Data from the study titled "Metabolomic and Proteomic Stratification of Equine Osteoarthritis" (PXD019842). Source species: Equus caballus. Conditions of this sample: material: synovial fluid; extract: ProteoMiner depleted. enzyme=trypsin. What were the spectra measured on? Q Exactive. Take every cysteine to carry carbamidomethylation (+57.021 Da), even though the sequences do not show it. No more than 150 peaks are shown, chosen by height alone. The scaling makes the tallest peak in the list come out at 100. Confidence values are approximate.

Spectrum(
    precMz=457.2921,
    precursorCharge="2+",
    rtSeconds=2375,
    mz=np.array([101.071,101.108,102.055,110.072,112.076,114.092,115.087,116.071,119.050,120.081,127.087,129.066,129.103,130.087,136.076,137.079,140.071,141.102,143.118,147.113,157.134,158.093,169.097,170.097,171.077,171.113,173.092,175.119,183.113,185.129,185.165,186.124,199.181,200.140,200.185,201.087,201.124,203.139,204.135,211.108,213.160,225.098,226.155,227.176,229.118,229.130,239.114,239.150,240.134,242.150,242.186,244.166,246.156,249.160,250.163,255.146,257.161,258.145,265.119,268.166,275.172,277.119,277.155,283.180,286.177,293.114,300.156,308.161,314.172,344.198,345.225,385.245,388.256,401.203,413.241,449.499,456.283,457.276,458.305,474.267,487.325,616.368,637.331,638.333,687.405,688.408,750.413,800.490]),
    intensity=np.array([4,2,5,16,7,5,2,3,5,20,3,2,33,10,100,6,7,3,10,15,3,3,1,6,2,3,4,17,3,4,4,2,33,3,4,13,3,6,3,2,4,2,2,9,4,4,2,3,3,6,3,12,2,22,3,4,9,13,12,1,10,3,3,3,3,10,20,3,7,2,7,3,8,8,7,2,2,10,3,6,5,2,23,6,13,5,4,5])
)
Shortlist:
#1 ILAEVIQK	confident, 99%
Mods: none
Molecular formula: C42H76N10O12
Error: +5.7 ppm
Share of listed intensity explained: 34%
Bond coverage: 7 of 7
Precursor neutral mass: 912.570 Da
Cleavage: one end was not made by the enzyme
Assignments: a2 (199.181); y1-18 (129.103); internal-AEV (300.156); y1 (147.113); y6 (687.405); y2-17 (258.145); y4^2+ (244.166); y1-17 (130.087); y2 (275.172); y2-18 (257.161); b2 (227.176); y3 (388.256); internal-LAEV (413.241); internal-LAE (314.172); y7 (800.490); Imm-E (102.055); y6 isotope (688.408); y4 (487.325); a2 isotope (200.185); Imm-Q (101.071); y5 (616.368); Imm-K (101.108)